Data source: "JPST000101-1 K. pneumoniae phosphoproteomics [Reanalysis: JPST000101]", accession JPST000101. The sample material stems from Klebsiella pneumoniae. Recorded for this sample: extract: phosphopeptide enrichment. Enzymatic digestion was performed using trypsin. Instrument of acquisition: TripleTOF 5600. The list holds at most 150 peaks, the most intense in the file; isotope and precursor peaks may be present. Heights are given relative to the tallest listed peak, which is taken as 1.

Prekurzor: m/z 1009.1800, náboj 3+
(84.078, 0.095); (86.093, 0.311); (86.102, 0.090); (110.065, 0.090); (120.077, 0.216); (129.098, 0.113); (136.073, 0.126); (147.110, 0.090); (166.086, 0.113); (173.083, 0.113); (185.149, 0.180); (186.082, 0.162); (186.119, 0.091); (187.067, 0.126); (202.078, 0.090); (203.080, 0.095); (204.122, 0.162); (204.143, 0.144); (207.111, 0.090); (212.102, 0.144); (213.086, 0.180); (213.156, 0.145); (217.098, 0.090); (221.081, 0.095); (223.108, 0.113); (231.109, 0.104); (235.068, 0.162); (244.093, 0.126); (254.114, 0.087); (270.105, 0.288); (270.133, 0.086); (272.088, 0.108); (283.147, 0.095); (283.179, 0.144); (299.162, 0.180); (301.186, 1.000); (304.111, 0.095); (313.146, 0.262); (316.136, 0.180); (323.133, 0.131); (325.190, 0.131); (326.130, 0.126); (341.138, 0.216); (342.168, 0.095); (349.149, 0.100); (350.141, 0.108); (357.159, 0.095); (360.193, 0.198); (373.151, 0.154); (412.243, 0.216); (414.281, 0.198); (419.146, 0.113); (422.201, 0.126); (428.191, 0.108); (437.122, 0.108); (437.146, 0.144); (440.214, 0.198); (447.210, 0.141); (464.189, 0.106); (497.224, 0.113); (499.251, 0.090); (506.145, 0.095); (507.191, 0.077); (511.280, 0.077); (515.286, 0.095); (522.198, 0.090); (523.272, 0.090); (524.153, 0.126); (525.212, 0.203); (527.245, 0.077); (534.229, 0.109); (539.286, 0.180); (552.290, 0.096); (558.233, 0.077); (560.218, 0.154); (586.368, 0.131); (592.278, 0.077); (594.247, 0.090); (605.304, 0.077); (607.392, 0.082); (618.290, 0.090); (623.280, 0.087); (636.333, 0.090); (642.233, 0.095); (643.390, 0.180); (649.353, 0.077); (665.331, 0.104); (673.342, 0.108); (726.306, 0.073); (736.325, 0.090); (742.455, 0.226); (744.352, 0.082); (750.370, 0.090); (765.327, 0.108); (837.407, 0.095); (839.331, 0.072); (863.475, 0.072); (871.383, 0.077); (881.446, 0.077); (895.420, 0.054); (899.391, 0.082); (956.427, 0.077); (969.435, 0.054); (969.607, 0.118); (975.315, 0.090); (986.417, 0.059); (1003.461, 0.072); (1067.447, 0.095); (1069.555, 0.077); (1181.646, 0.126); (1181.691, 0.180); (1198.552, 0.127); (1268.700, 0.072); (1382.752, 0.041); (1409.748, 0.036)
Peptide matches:
1. LVM(ox)SSDSYGEIIGQFNSPDGAVVGATLPGK, probability 90%
Molecular formula: C132H209N33O46S | Monoisotopic mass: 3024.4750 Da | Mass error: +14.3 ppm | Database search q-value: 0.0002 | Observed mass: 3024.518 Da
Labelled peaks:
  301.186 y3 +PGK
  414.281 y4 +L
  586.368 y6 +AT
  643.390 y7 +G
  742.455 y8 +V
  1181.646 y13
  1268.700 y14 +S
  1382.752 y15 +N
  213.156 b2 +LV
  360.193 b3 +M(ox)
  736.325 b7
  899.391 b8 +Y
  956.427 b9 +G
  1198.552 b11 +EI
  283.179 y3-H2O
  1067.447 b10-H2O